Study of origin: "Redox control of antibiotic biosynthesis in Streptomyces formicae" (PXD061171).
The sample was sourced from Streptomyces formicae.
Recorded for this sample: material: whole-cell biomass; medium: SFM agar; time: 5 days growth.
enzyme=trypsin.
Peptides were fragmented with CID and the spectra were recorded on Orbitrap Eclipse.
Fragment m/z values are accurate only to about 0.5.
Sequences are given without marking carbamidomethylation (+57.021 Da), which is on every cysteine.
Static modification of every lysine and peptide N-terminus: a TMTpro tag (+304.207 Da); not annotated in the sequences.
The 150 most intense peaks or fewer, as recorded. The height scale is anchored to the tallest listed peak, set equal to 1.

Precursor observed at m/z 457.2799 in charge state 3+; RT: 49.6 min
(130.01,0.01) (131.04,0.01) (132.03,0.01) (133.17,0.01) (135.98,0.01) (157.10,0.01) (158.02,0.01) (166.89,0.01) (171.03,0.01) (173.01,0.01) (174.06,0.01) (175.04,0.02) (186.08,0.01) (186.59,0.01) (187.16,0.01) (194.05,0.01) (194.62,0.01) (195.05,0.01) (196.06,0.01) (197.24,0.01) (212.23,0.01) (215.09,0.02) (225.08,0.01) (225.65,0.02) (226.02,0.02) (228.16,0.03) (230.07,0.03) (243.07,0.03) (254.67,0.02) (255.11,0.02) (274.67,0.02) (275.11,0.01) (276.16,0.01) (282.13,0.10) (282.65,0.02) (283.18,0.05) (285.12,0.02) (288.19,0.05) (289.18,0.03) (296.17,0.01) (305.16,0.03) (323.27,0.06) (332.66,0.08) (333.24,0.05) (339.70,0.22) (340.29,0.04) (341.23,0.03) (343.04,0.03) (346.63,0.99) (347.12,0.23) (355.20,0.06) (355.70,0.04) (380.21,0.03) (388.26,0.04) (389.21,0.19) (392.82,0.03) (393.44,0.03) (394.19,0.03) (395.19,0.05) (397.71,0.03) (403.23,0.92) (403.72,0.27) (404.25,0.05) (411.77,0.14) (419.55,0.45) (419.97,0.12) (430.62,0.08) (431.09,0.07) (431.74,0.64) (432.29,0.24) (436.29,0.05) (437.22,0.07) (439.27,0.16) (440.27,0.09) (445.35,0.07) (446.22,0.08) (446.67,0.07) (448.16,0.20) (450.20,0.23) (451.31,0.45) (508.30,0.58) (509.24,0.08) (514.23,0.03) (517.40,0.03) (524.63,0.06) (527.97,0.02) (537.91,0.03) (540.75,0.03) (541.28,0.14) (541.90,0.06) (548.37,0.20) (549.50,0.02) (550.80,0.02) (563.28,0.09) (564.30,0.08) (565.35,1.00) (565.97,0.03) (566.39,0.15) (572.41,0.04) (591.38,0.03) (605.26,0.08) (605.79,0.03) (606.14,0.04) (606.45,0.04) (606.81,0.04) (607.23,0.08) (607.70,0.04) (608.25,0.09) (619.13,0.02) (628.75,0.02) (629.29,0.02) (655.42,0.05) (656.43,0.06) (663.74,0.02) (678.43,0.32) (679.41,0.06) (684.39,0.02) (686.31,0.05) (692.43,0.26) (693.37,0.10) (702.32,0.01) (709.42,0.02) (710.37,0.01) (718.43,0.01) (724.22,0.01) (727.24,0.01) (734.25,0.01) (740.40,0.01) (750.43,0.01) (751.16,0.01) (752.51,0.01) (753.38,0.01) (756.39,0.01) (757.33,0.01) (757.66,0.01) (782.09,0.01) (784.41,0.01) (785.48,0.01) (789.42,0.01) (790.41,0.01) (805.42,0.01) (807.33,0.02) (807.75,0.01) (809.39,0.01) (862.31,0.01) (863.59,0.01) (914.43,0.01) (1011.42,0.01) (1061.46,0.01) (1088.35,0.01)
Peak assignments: 451.31 [y1 +K] | 508.30 [y2 +G] | 565.35 [y3 +G] | 678.43 [y4 +I] | 339.70 [y4++] | 389.21 [y5++ +V] | 692.43 [b5] | 346.63 [b5++] | 403.23 [b6++ +I] | 431.74 [b7++ +G] | 548.37 [y3-NH3] | 509.24 [y2 M+1] | 549.50 [y3-NH3 M+1] | 679.41 [y4 M+1] | 693.37 [b5 M+1]
Proposed peptides: {"GSGSVIGGK": "95%"}
Precursor error: -3.2 ppm | Share of listed intensity explained: 51% | Backbone bonds with an ion: 5 of 8 | Stretches of unproven order: G1-S4